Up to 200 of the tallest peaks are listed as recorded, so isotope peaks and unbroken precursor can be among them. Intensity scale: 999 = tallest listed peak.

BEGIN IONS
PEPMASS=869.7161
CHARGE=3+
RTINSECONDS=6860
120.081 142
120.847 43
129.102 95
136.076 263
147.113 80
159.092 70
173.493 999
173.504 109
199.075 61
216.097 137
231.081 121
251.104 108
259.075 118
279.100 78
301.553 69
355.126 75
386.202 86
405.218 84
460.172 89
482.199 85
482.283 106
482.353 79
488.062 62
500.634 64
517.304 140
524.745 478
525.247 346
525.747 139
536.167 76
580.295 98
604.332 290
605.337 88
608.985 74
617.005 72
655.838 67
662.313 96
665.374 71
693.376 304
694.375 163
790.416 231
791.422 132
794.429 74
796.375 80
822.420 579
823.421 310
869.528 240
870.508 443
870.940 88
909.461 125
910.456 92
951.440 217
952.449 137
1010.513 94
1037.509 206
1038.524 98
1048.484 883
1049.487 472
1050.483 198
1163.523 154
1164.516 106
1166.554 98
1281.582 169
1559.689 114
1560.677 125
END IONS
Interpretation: FREFLESQEDYDPC[+58.0055]WSLQEK
Estimated probability: 0.99
Close rivals: none
Modified residues: carboxymethylation on C14 | Calculated mass: 2606.1271 Da | Precursor error: -0.3 ppm | Explained intensity: 68% | Bonds covered: 14 of 19 | Species: Homo sapiens | Measured neutral mass: 2606.126 Da | Stretches of unproven order: F1-F4, L17-E19
Explained peaks: 120.081 -> F immonium; 129.102 -> y1-H2O; 136.076 -> Y immonium; 147.113 -> y1; 159.092 -> W immonium; 231.081 -> internal PC[+58.0055]-CO; 251.104 -> internal DY-CO; 259.075 -> internal PC[+58.0055]; 279.100 -> internal DY; 386.202 -> y3-H2O; 460.172 -> internal SQED; 517.304 -> y4; 524.745 -> y8 2+; 525.247 -> y8 2+ M+1; 525.747 -> y8 2+ M+2; 580.295 -> b4; 604.332 -> y5; 605.337 -> y5 M+1; 693.376 -> b5; 694.375 -> b5 M+1; 790.416 -> y6; 791.422 -> y6 M+1; 794.429 -> a6; 822.420 -> b6; 823.421 -> b6 M+1; 909.461 -> b7; 910.456 -> b7 M+1; 951.440 -> y7; 952.449 -> y7 M+1; 1037.509 -> b8; 1048.484 -> y8; 1049.487 -> y8 M+1; 1050.483 -> y8 M+2; 1163.523 -> y9; 1164.516 -> y9 M+1; 1166.554 -> b9; 1281.582 -> b10; 1559.689 -> b12

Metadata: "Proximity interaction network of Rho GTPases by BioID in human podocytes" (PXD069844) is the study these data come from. Sample source (organism): Homo sapiens. Sample conditions: material: immortalized podocytes, streptavidin pulldown; treatment: BioID bait Cdc42; genotype: wild type. Digestion: trypsin. Mass spectrometer used: Orbitrap Fusion.